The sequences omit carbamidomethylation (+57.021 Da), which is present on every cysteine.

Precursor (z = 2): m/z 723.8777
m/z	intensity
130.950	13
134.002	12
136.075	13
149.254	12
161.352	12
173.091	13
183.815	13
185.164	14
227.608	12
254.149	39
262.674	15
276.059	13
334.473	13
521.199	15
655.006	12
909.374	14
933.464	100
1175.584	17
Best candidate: ATVLEPLQDFEGK (confidence 0.90)
Chemical formula: C65H103N15O22 | Theoretical neutral mass: 1445.7402 Da | Precursor mass error: +0.4 ppm | Matched intensity: 48% | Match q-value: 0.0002 | Species: Flavobacterium johnsoniae | Measured neutral mass: 1445.741 Da | Residues the ladder does not order: A1-T2, L4-E5, P6-K13
Annotation: y8+ = 933.464, b3-H2O+ = 254.149, y10+ = 1175.584, b2+ = 173.091

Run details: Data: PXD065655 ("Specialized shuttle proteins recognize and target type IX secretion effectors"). Source organism: Flavobacterium johnsoniae. Sample conditions: strain: CJ1827 (streptomycin-resistant derivative of ATCC 17061); material: cell lysate; medium: Casitone Yeast Extract (CYE); extract: anti-GFP co-immunoprecipitation after DSSO cross-linking. The digest was prepared with trypsin. For these measurements the instrument was Q Exactive Plus. Charge deconvolution was applied to those fragments whose charge was readable.